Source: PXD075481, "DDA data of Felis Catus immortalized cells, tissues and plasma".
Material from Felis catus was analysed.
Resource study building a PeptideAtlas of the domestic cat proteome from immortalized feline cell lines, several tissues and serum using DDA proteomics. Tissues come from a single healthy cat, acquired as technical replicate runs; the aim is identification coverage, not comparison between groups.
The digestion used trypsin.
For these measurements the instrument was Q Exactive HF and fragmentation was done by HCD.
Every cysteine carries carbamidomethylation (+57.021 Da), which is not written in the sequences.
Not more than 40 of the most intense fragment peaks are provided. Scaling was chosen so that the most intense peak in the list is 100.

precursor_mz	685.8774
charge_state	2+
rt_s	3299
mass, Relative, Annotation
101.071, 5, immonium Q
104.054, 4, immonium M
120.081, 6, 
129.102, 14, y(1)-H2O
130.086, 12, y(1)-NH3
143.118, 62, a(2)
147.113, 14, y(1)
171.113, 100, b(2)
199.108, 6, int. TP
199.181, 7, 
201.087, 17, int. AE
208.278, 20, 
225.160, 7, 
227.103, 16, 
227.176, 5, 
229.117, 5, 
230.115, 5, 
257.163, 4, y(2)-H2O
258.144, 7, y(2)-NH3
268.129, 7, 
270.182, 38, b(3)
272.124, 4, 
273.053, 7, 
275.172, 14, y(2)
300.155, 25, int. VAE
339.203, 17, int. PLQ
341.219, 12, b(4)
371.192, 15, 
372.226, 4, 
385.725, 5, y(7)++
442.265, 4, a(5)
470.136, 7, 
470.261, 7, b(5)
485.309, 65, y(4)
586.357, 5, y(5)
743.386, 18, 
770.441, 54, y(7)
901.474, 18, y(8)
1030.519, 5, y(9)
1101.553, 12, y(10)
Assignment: AVVAEMPSTPLQK [firm]
Formula: C60H103N15O19S; Precursor mass error: +9.3 ppm; Matched intensity: 80%; Bond coverage: 9 of 12; Species: Felis catus; Precursor neutral mass: 1369.740 Da; Stretches of unproven order: A1-V2, P7-S8, P10-L11